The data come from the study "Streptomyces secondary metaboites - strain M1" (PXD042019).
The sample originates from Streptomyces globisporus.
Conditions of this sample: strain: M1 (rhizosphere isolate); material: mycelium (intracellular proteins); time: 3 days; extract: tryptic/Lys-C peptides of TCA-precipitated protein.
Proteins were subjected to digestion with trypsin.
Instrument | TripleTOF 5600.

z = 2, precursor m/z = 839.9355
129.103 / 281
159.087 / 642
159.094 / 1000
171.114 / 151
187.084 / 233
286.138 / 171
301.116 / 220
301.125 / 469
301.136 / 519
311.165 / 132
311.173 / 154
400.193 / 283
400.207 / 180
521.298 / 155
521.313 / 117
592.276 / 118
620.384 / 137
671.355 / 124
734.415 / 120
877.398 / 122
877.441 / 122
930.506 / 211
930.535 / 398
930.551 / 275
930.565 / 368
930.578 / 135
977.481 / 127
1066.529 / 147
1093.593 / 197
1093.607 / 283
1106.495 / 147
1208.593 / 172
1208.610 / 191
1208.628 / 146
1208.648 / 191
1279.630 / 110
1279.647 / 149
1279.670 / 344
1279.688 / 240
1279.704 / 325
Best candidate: GGWVADYPVNVNFLK
Assignment confidence: near certain, 99%
Calculated monoisotopic mass: 1677.8515 Da
Precursor error: +2.9 ppm
Intensity explained: 41%
Neutral mass: 1677.856 Da
Stretches of unproven order: G1-W3, P8-V9, N12-K15
Marked peaks: 129.103 y1-H2O | 159.094 Imm-W | 286.138 int(VAD) | 301.125 b3 | 311.173 int(PVN) | 400.193 b4 | 521.313 y4 | 620.384 y5 | 734.415 y6 | 930.535 y8 | 1093.607 y9 | 1208.628 y10 | 1279.670 y11